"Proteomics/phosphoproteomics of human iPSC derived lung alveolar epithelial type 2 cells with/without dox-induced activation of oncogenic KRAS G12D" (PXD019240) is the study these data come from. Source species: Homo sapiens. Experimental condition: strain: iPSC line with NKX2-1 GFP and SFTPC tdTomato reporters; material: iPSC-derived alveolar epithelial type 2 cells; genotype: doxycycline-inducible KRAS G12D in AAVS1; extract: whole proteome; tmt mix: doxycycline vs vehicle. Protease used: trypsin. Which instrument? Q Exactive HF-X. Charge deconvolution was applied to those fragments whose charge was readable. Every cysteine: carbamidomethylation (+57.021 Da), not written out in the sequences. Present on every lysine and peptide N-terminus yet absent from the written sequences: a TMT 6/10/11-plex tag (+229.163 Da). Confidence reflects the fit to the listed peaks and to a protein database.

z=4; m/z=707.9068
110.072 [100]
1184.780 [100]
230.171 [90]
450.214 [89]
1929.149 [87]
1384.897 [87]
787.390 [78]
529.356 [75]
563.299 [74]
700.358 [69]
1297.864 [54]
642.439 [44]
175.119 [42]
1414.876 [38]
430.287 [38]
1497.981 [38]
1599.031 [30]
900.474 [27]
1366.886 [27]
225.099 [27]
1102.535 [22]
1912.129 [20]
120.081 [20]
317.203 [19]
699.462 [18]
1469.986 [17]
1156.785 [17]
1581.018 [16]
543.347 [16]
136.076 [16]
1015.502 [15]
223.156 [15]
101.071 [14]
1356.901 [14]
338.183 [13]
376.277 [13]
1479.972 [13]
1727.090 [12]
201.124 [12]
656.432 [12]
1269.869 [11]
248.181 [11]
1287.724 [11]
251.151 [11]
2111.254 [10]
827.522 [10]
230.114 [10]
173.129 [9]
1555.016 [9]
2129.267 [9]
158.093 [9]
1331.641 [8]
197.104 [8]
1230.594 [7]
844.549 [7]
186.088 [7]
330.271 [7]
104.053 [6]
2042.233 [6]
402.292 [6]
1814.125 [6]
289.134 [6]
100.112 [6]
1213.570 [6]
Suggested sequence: SLVLGQKLSLTQSDISHIGSMR
Probability: 99%
Modified residues: only the fixed ones
Chemical formula: C117[13C]8H216N32[15N]2O37S
Monoisotopic mass: 2827.5995 Da
Precursor error: -0.5 ppm
Explained intensity: 92%
Cleavages seen: 19 of 21
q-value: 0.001
Protein: Core histone macro-H2A.2 (MACROH2A2, Q9P0M6)
Residues: 190-211
Measured neutral mass: 2827.598 Da
Peak annotations:
110.072 [100] (imm. H)
1184.780 [100] (b7)
230.171 [90] (whole tag)
450.214 [89] (y4)
1929.149 [87] (b14)
1384.897 [87] (b9)
787.390 [78] (y7)
529.356 [75] (b3)
563.299 [74] (y5)
700.358 [69] (y6)
1297.864 [54] (b8)
642.439 [44] (b4)
175.119 [42] (y1)
1414.876 [38] (n/a)
430.287 [38] (b2)
1497.981 [38] (b10)
1599.031 [30] (b11)
900.474 [27] (y8)
1366.886 [27] (b9-18)
225.099 [27] (int SH)
1102.535 [22] (y10)
1912.129 [20] (b14-17)
120.081 [20] (n/a)
317.203 [19] (b1)
699.462 [18] (b5)
1469.986 [17] (a10)
1156.785 [17] (a7)
1581.018 [16] (b11-18)
543.347 [16] (int GQK)
136.076 [16] (n/a)
1015.502 [15] (y9)
223.156 [15] (int HI-28)
101.071 [14] (imm. Q)
1356.901 [14] (a9)
338.183 [13] (int ISH)
376.277 [13] (n/a)
1479.972 [13] (b10-18)
1727.090 [12] (b12)
201.124 [12] (int LS)
656.432 [12] (int LGQK)
1269.869 [11] (a8)
248.181 [11] (n/a)
1287.724 [11] (n/a)
251.151 [11] (int HI)
2111.254 [10] (b16-18)
827.522 [10] (b6)
230.114 [10] (int TQ)
173.129 [9] (int LS-28)
1555.016 [9] (n/a)
2129.267 [9] (b16)
158.093 [9] (y1-17)
1331.641 [8] (y12)
197.104 [8] (int SH-28)
1230.594 [7] (y11)
844.549 [7] (n/a)
186.088 [7] (int GQ)
330.271 [7] (n/a)
104.053 [6] (imm. M)
2042.233 [6] (b15)
402.292 [6] (a2)
1814.125 [6] (b13)
289.134 [6] (y2-17)
100.112 [6] (n/a)
1213.570 [6] (y11-17)